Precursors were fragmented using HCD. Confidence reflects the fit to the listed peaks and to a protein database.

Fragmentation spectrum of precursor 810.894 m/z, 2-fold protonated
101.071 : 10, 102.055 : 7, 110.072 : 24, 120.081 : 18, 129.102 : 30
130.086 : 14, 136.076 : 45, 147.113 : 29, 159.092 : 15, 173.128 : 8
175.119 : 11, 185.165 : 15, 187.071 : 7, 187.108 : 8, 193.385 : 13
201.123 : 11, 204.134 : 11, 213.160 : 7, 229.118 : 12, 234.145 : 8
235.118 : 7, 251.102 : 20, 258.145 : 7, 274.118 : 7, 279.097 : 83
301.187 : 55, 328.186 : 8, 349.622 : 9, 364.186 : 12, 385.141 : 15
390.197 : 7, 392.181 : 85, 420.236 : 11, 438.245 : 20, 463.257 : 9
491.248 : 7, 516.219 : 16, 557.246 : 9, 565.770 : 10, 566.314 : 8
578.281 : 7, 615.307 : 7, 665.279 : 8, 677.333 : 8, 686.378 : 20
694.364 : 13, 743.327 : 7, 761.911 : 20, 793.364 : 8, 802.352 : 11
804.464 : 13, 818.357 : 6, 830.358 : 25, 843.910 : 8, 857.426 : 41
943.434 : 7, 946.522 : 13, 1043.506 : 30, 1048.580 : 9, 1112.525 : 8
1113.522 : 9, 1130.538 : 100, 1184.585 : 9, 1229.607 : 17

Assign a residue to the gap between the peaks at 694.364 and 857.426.
With a residue mass of 163.063, tyrosine (Y) matches the gap of 163.062.

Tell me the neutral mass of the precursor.
Mass (neutral) 1619.773 Da, computed as (m/z − 1.00728) × 2.

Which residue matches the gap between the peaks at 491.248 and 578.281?
The residue matching the gap of 87.033 is serine (S), residue mass 87.032.

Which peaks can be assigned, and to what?
y(1) +K = 147.113 | y(2) +G = 204.134 | y(3) +P = 301.187 | y(4) +H = 438.245 | y(6) +QQ = 694.364 | y(7) +Y = 857.426 | y(8) +W = 1043.506 | y(9) +S = 1130.538 | y(9)++ = 565.770 | y(10) +V = 1229.607 | y(10)++ = 615.307 | b(2) +YN[+0.9840] = 279.097 | b(3) +L = 392.181 | b(4) +V = 491.248 | b(5) +S = 578.281 | y(1)-H2O = 129.102 | y(1)-NH3 = 130.086 | y(2)-NH3 = 187.108 | y(4)-H2O = 420.236 | y(6)-NH3 = 677.333 | y(9)-H2O = 1112.525 | a(2) = 251.102 | a(3) = 364.186 | a(4) = 463.257 | internal LV-CO = 185.165 | internal N[+0.9840]L-CO = 201.123 | internal LV = 213.160 | internal N[+0.9840]L = 229.118 | internal HP = 235.118 | internal SW = 274.118 | internal N[+0.9840]LV = 328.186 | internal YQQH = 557.246 | imm Q = 101.071 | imm H = 110.072 | imm Y = 136.076 | imm W = 159.092 | y(9)-H2O isotope = 1113.522

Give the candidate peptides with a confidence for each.
YN[+0.9840]LVSWYQQHPGK - high

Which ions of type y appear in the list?
y1, y2, y3, y4, y6, y7, y8, y9 and y10.